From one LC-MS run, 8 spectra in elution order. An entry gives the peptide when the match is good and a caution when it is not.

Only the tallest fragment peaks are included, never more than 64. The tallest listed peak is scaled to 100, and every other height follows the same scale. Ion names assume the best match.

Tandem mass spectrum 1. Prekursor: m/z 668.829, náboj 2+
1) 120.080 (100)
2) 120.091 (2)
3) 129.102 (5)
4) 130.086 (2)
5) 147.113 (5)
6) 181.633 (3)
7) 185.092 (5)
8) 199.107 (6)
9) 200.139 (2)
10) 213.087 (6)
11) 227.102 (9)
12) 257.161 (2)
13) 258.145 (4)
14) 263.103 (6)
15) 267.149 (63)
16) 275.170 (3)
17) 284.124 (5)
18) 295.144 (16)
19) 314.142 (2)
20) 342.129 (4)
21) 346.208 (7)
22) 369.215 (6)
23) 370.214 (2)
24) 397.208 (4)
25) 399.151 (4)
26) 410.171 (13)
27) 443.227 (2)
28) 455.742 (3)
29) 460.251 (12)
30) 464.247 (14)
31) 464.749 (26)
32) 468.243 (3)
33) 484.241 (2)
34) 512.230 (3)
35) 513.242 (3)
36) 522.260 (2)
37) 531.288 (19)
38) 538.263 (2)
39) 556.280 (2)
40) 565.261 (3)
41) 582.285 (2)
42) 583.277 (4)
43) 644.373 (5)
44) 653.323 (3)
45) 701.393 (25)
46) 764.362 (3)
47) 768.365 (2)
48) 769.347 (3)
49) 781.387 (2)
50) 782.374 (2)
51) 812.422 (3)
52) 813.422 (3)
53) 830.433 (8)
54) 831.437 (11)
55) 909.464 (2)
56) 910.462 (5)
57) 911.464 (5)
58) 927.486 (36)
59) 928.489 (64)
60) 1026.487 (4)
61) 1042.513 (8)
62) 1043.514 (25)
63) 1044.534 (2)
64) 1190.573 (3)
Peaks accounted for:
y1 +K: 147.11
y2 +Q: 275.17
y3 +A: 346.21
y4 +N: 460.25
y5 +A: 531.29
y6 +I: 644.37
y7 +G: 701.39
y8 +E: 830.43
y9 +P: 927.49
y9²⁺: 464.25
y10 +D: 1042.51
b2 +FF: 295.14
b3 +D: 410.17
y1-H2O: 129.10
y1-NH3: 130.09
y2-H2O: 257.16
y2-NH3: 258.15
y4-NH3: 443.23
y8-H2O: 812.42
y9-NH3: 910.46
y10-NH3²⁺: 513.24
a2: 267.15
internal DP-CO: 185.09
internal PE-CO: 199.11
internal DP: 213.09
internal PE: 227.10
internal FD: 263.10
internal PEG: 284.12
internal DPE: 342.13
internal PEGI: 397.21
internal DPEG: 399.15
internal PEGIA: 468.24
internal PEGIAN: 582.29
imm. F: 120.08
y9-NH3+i: 911.46
Leading candidate: FFDPEGIANAQK
Assignment confidence: confident

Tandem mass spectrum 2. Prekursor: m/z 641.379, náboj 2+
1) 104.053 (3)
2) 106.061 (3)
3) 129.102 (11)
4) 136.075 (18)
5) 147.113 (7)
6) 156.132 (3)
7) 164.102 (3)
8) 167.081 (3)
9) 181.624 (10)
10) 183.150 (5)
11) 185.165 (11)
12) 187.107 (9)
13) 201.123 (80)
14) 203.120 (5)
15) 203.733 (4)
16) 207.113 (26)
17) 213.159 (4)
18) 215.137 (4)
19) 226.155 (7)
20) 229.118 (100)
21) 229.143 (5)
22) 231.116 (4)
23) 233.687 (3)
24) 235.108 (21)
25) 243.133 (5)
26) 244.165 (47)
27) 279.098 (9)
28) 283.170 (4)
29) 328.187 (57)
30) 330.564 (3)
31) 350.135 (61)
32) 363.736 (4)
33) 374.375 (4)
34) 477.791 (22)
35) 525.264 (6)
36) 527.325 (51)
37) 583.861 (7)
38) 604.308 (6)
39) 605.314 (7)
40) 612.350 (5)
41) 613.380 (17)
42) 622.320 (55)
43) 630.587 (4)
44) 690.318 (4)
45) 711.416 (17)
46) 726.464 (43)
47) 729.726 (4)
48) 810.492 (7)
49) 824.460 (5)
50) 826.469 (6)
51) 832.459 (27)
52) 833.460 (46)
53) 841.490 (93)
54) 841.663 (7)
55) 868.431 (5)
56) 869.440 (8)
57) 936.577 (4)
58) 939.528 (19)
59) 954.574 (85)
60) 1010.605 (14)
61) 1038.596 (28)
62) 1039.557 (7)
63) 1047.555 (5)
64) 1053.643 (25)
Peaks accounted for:
y1 +K: 147.11
y2 +P: 244.17
y5 +NRV: 613.38
y6 +I: 726.46
y6²⁺: 363.74
y7 +D: 841.49
y8 +I: 954.57
y8²⁺: 477.79
y9 +V: 1053.64
y9²⁺: 527.33
y10²⁺ +I: 583.86
b2 +DI: 229.12
b3 +V: 328.19
b8: 939.53
b9 +V: 1038.60
y1-H2O: 129.10
y2-H2O: 226.16
y7-NH3: 824.46
a2: 201.12
a9: 1010.61
internal IV-CO: 185.17
internal IV: 213.16
Leading candidate: DIVIDINRVPK
Assignment confidence: confident

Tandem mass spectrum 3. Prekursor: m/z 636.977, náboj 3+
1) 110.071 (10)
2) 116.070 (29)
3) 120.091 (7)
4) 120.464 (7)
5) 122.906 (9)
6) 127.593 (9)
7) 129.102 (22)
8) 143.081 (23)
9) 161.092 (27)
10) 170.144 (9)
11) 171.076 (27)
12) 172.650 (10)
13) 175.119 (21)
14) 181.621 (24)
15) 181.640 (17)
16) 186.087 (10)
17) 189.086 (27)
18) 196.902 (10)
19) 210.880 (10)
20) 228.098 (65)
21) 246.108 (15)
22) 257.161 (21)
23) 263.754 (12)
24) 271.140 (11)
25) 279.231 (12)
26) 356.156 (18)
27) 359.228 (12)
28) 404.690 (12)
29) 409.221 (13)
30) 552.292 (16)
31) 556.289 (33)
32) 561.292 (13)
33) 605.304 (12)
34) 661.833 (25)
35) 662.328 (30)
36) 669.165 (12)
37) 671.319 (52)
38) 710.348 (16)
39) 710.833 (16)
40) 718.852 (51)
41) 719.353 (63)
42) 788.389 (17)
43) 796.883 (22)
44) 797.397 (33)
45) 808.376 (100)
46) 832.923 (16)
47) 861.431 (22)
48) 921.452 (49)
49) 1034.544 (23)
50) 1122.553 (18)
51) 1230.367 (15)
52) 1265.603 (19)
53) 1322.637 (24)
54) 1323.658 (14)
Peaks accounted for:
y1 +R: 175.12
y3 +YA: 409.22
y4 +F: 556.29
y5 +D: 671.32
y6 +H: 808.38
y6²⁺: 404.69
y7 +I: 921.45
y8 +L: 1034.54
y9²⁺ +S: 561.29
y12 +GGS: 1322.64
y12²⁺: 661.83
y13²⁺ +N: 718.85
y15²⁺ +GV: 796.88
b2 +ST: 189.09
b3 +G: 246.11
y9-H2O²⁺: 552.29
y13-NH3²⁺: 710.35
y15-NH3²⁺: 788.39
b2-H2O: 171.08
b3-H2O: 228.10
b5-H2O: 356.16
a2: 161.09
internal GAG: 186.09
internal GVN: 271.14
imm. H: 110.07
y13²⁺+i: 719.35
Leading candidate: STGAGVNGGSSLIHDFYAR
Assignment confidence: confident

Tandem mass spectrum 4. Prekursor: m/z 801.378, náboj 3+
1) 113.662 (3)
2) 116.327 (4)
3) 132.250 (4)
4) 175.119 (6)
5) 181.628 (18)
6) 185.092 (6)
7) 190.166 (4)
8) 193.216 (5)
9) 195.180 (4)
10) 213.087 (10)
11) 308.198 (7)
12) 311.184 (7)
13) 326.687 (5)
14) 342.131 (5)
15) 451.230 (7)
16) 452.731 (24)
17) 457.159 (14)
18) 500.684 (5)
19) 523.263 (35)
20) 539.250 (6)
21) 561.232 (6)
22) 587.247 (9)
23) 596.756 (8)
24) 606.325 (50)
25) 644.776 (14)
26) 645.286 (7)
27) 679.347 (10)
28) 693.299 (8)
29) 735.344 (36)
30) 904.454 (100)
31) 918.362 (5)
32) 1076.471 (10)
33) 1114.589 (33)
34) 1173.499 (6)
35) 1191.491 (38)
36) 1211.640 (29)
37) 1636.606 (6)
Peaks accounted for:
y1 +R: 175.12
y3 +FE: 451.23
y5 +EV: 679.35
y7 +PQ: 904.45
y7²⁺: 452.73
y9 +PI: 1114.59
y10 +P: 1211.64
y10²⁺: 606.33
b3 +PGR: 311.18
b5 +PD: 523.26
b7 +PD: 735.34
b10 +PED: 1076.47
b11 +D: 1191.49
b12²⁺ +P: 644.78
b13²⁺ +P: 693.30
b11-H2O²⁺: 587.25
internal PD-CO: 185.09
internal PD: 213.09
internal PPI: 308.20
internal DPE: 342.13
internal DPED: 457.16
Leading candidate: PGRPDPDPEDDPPIPQEVFER
Assignment confidence: confident

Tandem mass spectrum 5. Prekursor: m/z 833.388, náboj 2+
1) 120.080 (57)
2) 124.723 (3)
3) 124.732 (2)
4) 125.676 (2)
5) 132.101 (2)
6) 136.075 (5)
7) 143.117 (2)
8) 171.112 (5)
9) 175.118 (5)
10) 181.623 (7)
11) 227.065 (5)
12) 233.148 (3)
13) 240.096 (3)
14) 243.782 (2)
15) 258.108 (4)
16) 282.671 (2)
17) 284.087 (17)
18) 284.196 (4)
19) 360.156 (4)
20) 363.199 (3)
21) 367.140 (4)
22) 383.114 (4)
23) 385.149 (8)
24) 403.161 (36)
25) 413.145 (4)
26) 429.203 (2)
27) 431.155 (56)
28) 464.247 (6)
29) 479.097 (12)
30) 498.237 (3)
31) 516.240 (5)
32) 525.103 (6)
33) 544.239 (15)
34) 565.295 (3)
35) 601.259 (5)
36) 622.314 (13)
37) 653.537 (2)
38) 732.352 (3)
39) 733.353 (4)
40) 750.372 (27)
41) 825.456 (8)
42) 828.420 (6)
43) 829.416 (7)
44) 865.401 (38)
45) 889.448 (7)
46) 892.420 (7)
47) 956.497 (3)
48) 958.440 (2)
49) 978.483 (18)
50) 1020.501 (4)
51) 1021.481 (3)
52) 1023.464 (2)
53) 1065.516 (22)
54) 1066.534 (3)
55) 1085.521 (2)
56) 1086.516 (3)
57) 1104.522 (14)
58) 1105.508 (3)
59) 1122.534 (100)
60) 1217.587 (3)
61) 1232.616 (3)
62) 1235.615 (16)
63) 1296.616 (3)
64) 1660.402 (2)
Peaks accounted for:
y1 +R: 175.12
y3 +ST: 363.20
y4 +T: 464.25
y5 +T: 565.30
y6 +G: 622.31
y7 +Q: 750.37
y8 +D: 865.40
y9 +I: 978.48
y10 +S: 1065.52
y11 +G: 1122.53
y12 +I: 1235.62
b2 +EN(-17.03): 227.07
b3 +G: 284.09
b4 +F: 431.16
b5 +I: 544.24
b6 +G: 601.26
y7-NH3: 733.35
y11-H2O: 1104.52
y11-NH3: 1105.51
b4-H2O: 413.15
a4: 403.16
a5: 516.24
internal IG-CO: 143.12
internal IG: 171.11
imm. F: 120.08
Leading candidate: EN(-17.03)GFIGSIDQGTTSTR
Assignment confidence: leaning

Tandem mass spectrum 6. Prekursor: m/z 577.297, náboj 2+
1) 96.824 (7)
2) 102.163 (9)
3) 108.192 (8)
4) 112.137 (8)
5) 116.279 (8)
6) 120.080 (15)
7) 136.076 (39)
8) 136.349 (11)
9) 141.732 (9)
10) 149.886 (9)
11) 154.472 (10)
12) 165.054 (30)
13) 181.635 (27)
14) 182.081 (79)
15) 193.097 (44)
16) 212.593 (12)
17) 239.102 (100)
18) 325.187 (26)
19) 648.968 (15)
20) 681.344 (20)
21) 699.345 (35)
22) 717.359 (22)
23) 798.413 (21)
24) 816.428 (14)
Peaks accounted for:
y1 +Y: 182.08
y2 +G: 239.10
b3 +NPL: 325.19
b7: 717.36
b8 +V: 816.43
b7-H2O: 699.35
b8-H2O: 798.41
imm. F: 120.08
imm. Y: 136.08
Leading candidate: NPLGTSFVVGY
Assignment confidence: confident

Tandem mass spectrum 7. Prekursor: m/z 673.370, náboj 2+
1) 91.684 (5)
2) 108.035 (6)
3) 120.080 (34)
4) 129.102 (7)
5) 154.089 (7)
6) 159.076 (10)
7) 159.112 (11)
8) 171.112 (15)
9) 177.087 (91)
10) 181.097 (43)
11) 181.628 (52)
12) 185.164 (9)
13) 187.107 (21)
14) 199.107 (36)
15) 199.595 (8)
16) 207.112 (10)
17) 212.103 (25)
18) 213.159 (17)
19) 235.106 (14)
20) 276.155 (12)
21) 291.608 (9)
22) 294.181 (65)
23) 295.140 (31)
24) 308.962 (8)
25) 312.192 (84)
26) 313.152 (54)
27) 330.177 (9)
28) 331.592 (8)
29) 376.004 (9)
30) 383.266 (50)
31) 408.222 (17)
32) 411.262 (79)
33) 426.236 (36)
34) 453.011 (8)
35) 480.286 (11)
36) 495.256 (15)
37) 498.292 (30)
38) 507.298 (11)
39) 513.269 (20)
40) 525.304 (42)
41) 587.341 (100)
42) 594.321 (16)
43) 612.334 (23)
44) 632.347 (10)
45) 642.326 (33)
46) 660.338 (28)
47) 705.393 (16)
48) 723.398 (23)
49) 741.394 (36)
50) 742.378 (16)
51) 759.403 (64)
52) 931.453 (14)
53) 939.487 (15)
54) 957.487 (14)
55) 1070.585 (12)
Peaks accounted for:
y2 +SA: 177.09
y3 +V: 276.16
y6 +PTI: 587.34
b2 +FS: 235.11
b6: 660.34
b7 +V: 759.40
b9 +PT: 957.49
b10 +I: 1070.59
y2-H2O: 159.08
b6-H2O: 642.33
b7-H2O: 741.39
b7-NH3: 742.38
b9-H2O: 939.49
a2: 207.11
internal PTI-H2O: 294.18
internal PNT-H2O: 295.14
internal PTI: 312.19
internal PNT: 313.15
internal TLVP: 411.26
internal PNTL: 426.24
internal PTIVS: 498.29
internal PNTLV: 525.30
imm. F: 120.08
Leading candidate: FSPNTLVPTIVSA
Assignment confidence: confident

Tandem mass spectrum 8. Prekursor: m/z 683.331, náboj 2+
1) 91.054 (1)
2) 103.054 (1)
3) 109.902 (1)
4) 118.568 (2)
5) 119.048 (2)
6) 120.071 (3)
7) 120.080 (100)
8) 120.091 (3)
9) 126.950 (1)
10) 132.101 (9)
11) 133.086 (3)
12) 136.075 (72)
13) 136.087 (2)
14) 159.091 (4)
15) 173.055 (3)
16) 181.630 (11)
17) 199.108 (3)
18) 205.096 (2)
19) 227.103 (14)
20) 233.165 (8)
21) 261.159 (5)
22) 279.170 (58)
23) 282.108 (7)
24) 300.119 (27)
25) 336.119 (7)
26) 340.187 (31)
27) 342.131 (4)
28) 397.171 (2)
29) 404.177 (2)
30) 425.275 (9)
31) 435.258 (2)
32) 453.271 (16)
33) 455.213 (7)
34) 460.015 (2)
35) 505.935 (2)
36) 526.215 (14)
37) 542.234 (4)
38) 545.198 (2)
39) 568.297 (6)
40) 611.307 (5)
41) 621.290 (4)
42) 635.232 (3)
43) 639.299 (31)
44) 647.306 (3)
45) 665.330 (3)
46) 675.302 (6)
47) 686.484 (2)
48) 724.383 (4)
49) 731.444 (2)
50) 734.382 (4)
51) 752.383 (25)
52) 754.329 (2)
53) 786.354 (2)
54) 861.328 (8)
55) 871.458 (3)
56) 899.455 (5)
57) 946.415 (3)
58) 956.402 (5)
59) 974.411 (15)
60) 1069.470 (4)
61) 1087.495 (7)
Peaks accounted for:
y1 +L: 132.10
y2 +F: 279.17
b2 +DG: 173.06
b3 +Y: 336.12
b6 +PSD: 635.23
b8 +PE: 861.33
b9 +L: 974.41
b10 +I: 1087.50
y2-H2O: 261.16
b9-H2O: 956.40
a9: 946.42
internal PE-CO: 199.11
internal PE: 227.10
internal PSD-H2O: 282.11
internal PSD: 300.12
internal PEL: 340.19
internal DPE: 342.13
internal PSDP: 397.17
internal PELI: 453.27
internal DPEL: 455.21
internal PSDPE: 526.22
internal PSDPEL: 639.30
imm. F: 120.08
imm. Y: 136.08
Leading candidate: DGYPSDPELIFL
Assignment confidence: confident

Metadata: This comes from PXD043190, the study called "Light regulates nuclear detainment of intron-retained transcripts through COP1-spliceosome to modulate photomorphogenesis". The sample derives from Arabidopsis thaliana. Conditions of this sample: genotype: DCS1 overexpression (YFP tag); treatment: immunoprecipitation bait DCS1 (YFP tag). The protein sample was treated with trypsin for digestion. The instrument was Orbitrap Fusion, and the fragmentation method was HCD.